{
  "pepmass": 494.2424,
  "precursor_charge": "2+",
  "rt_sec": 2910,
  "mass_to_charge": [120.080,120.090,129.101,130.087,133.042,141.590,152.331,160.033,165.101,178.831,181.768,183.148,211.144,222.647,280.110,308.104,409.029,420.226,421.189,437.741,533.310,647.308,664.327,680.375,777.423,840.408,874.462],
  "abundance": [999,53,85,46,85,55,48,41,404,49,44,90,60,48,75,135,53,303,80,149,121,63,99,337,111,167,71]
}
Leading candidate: FC(+57.02)FIC(+57.02)LK
Conf.: 0.99
Lower-ranked matches: none close
Modifications: carbamidomethylation on C2 and carbamidomethylation on C5
Precursor error: -1.6 ppm
Backbone bonds with an ion: 4 of 6
Neutral mass: 986.470 Da
Ion assignments: 120.080 -> imm F; 129.101 -> y1-18; 130.087 -> y1-17; 133.042 -> imm C(cam); 280.110 -> a2; 308.104 -> b2; 420.226 -> y3; 421.189 -> internal C(+57.02)FI; 533.310 -> y4; 680.375 -> y5; 840.408 -> y6

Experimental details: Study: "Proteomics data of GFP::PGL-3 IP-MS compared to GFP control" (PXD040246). Sample species: Caenorhabditis elegans. Sample conditions: material: embryos; treatment: heat stress (26 °C); extract: GFP-Trap immunoprecipitation. The proteins were cleaved with trypsin. Tandem mass spectra were obtained on Orbitrap Exploris 480 by means of HCD fragmentation.